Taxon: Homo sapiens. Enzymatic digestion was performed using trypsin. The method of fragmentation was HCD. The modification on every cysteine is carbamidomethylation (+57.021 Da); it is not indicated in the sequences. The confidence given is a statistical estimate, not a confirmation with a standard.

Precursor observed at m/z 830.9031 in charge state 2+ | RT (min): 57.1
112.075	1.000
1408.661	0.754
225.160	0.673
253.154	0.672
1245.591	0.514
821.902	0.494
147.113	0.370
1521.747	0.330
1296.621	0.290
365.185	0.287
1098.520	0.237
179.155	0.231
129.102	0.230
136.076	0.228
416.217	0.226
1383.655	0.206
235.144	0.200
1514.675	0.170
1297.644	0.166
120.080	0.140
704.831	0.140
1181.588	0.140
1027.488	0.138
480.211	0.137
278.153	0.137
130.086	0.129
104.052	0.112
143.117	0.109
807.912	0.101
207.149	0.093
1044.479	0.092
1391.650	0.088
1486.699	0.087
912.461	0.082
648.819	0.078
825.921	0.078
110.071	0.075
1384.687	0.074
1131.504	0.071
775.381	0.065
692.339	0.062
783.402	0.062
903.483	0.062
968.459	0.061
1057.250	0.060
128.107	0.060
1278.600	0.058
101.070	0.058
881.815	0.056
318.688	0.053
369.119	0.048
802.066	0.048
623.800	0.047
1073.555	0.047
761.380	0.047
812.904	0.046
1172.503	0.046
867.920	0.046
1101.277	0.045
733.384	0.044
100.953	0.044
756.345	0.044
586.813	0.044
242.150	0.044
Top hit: (ac)-PLYFADRLYDSMK
P(correct): 99%
Elemental formula: C77H113N17O22S | Mass error: -3.0 ppm | Bonds covered: 10 of 12 | Organism: Homo sapiens | Neutral mass: 1659.792 Da | Residues the ladder does not order: R7-Y9
Fragment matches:
112.075 a1
1408.661 y11
225.160 a2
253.154 b2
1245.591 y10
821.902 parent-H2O^2
147.113 y1
1521.747 y12
1296.621 b10
365.185 y3
1098.520 y9
129.102 y1-H2O
136.076 Imm-Y
416.217 b3
1383.655 b11
235.144 b2-H2O
120.080 Imm-F
704.831 y11^2
1181.588 b9
1027.488 y8
480.211 y4
278.153 y2
130.086 y1-NH3
104.052 Imm-M
912.461 y7
648.819 b10^2
692.339 b11^2
1278.600 b10-H2O
761.380 y12^2